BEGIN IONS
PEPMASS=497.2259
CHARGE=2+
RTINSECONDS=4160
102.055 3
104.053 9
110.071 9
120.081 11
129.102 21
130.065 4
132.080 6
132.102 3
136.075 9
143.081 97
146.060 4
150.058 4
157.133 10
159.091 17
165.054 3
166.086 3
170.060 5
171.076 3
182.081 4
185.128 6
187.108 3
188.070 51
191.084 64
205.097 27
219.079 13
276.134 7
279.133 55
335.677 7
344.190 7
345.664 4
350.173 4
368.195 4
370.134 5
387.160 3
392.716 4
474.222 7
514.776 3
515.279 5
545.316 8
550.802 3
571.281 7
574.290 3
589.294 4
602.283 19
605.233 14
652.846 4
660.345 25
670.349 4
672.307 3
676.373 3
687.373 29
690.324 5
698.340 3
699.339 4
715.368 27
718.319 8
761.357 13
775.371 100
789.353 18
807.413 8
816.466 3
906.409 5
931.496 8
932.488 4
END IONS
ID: SMDDRIAW
Confidence: near certain, 99%
Modified residues: none; Chemical formula: C42H64N12O14S; Monoisotopic mass: 992.4386 Da; Precursor mass error: -1.3 ppm; Bonds covered: 7 of 7; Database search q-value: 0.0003; Taxon: Homo sapiens; Precursor neutral mass: 992.437 Da
Fragment matches:
205.10 y1
276.13 y2
545.32 y4
660.35 y5
775.37 y6
906.41 y7
219.08 b2
605.23 b5
718.32 b6
789.35 b7
191.08 a2
690.32 a6
761.36 a7
387.16 internal DDR
104.05 Imm-M
159.09 Imm-W

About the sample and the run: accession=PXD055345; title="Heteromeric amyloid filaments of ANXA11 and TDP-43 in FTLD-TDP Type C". The sample originates from Homo sapiens. The sample: material: prefrontal cortex, sarkosyl-insoluble filament extract; clinical group: FTLD-TDP type C; extract: sarkosyl-insoluble, chymotrypsin digest; fraction: 1. Protease used: chymotrypsin. These are HCD spectra acquired on Q Exactive Plus.